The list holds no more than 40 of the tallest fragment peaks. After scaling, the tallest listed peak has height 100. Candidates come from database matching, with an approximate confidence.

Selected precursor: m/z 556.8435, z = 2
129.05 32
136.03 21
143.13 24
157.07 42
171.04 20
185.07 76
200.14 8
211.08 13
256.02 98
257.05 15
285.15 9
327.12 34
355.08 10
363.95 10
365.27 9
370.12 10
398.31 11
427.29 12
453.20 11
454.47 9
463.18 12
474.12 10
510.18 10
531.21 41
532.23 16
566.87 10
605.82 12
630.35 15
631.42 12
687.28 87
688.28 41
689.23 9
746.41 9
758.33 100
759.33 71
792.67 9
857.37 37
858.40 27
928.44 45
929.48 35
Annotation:
474.12 → y4
531.21 → y5
630.35 → y6
687.28 → y7
758.33 → y8
857.37 → y9
928.44 → y10
185.07 → b2
256.02 → b3
355.08 → b4
370.12 → y3-NH3
157.07 → a2
327.12 → a4
532.23 → y5 isotope
688.28 → y7 isotope
Candidate: ALAVAGVGSIVR (prob. 99%)
Modifications: none
Explained intensity: 61%
Bond coverage: 7 of 11
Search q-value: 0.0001
Precursor neutral mass: 1111.672 Da
Stretches of unproven order: A1-L2, S9-R12

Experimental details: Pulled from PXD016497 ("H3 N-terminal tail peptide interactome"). The sample material stems from Xenopus laevis. Sample conditions: material: egg extract; extract: biotinylated H3.3 N-terminal tail peptide pull-down, streptavidin beads. The peptides result from digestion with trypsin. Fragmentation was carried out by HCD, with Orbitrap Fusion as the instrument. MS2 resolution: low (0.5 m/z tolerance).